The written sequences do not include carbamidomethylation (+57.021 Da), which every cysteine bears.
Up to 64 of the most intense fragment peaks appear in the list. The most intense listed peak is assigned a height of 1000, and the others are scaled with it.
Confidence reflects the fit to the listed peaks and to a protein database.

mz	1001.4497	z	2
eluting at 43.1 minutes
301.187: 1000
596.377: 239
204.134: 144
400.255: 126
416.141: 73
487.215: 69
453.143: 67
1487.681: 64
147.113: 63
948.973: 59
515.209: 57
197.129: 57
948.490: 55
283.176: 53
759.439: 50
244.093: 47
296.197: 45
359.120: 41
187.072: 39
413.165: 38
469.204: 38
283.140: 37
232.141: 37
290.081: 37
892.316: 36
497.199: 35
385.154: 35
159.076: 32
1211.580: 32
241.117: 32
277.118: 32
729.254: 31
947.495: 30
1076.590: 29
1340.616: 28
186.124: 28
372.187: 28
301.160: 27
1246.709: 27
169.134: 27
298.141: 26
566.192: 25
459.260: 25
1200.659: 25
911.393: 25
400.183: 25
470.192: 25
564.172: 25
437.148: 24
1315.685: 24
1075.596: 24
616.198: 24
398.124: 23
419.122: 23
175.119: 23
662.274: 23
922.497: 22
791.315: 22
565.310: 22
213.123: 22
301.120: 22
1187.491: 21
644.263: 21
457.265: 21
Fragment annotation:
  147.11 y1
  204.13 y2
  301.19 y3
  400.26 y4
  596.38 y6
  759.44 y7
  922.50 y8
  1211.58 y10
  1340.62 y11
  1487.68 y12
  187.07 b2
  244.09 b3
  359.12 b4
  416.14 b5
  515.21 b6
  662.27 b7
  791.32 b8
  186.12 y2-H2O
  283.18 y3-H2O
  497.20 b6-H2O
  644.26 b7-H2O
  159.08 a2
  487.22 a6
  169.13 int PV-CO
  197.13 int PV
  277.12 int FE
  290.08 int EC
  296.20 int PVV
  419.12 int ECE
  437.15 int FEC
  453.14 int CEY
  459.26 int YPVV
  566.19 int FECE
Possible sequences:
  DAGDGVFECEYYPVVPGK: 99%
Monoisotopic mass: 2000.8826 Da
Error: +1.1 ppm
Share of listed intensity explained: 74%
Measured neutral mass: 2000.885 Da

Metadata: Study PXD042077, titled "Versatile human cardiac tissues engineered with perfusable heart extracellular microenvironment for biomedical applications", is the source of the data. Material from Sus scrofa domesticus was analysed. Decellularized porcine heart extracellular matrix (HEM) hydrogel, used as a scaffold for engineered human cardiac tissues, was profiled by bottom-up proteomics. The design tests reproducibility across production batches from one donor (A#1–A#3) and across different donor hearts (A, B, C). Sample conditions: material: decellularized heart extracellular matrix hydrogel. Digested with trypsin. Tandem mass spectra were obtained on Q Exactive HF by means of HCD fragmentation.